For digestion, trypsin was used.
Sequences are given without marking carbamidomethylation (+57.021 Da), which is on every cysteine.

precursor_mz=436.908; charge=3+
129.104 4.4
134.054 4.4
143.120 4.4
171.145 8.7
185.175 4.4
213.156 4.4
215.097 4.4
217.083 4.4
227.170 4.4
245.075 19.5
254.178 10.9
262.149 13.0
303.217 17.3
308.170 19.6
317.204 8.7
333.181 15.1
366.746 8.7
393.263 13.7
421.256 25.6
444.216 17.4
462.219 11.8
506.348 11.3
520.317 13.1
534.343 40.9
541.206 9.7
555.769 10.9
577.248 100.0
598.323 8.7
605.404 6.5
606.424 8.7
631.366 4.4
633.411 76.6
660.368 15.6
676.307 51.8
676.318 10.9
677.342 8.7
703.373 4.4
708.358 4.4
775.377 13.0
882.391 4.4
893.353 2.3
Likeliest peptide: LGHILVVDEADK
Confidence: very high
Formula: C58H97N15O19; Matched intensity: 62%; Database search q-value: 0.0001; Order not fixed by the main ion series: G2-H3, A10-K12
Peak assignments:
m/z 577.248: y5
m/z 633.411: b6
m/z 534.343: b5
m/z 421.256: b4
m/z 308.170: b3
m/z 444.216: y4-H2O
m/z 333.181: y3
m/z 393.263: a4
m/z 775.377: y7
m/z 462.219: y4
m/z 506.348: a5
m/z 676.318: y6
m/z 317.204: b6^2+
m/z 366.746: b7^2+
m/z 598.323: y11^2+
m/z 129.104: y1-H2O
m/z 143.120: a2